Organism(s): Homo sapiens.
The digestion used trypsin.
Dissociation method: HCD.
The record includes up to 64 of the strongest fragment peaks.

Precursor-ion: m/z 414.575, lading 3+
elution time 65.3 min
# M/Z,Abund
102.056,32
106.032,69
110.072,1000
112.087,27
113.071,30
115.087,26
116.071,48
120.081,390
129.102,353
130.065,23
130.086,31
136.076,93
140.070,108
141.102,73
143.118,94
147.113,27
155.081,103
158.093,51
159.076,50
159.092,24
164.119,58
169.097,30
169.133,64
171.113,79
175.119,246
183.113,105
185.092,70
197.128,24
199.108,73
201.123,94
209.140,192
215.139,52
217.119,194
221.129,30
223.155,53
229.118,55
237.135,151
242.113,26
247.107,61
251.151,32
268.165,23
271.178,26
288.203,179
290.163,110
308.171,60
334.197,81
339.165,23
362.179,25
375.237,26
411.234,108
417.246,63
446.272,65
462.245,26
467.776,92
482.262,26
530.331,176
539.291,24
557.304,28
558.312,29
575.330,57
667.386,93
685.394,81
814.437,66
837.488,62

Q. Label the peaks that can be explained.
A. {"y1 +R": 175.119, "y2 +L": 288.203, "y3 +E": 417.246, "y4 +L": 530.331, "y5 +H": 667.386, "y5^2+": 334.197, "y7 +GL": 837.488, "y8^2+ +P": 467.776, "b2 +HV": 237.135, "b3 +A": 308.171, "b5 +PG": 462.245, "b6 +L": 575.330, "y1-17": 158.093, "y2-17": 271.178, "b3-18": 290.163, "a2": 209.140, "internal AP-28": 141.102, "internal VA-28": 143.118, "internal PG": 155.081, "internal AP": 169.097, "internal VA": 171.113, "internal LH-28": 223.155, "internal LH": 251.151, "internal VAP": 268.165, "E immonium": 102.056, "H immonium": 110.072, "R-17 immonium": 112.087}

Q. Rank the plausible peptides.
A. HVAPGLHLELR (99%)

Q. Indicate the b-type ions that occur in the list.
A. b2, b3, b5 and b6.

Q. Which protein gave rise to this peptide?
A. Interferon regulatory factor 7 (IRF7, Q92985), residues 352 to 362.

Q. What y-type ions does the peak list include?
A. y1, y2, y3, y4, y5, y7 and y8.

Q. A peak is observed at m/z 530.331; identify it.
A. m/z: 530.331 | Ion: y4 | Description: the last 4 residues (LELR), charge 1+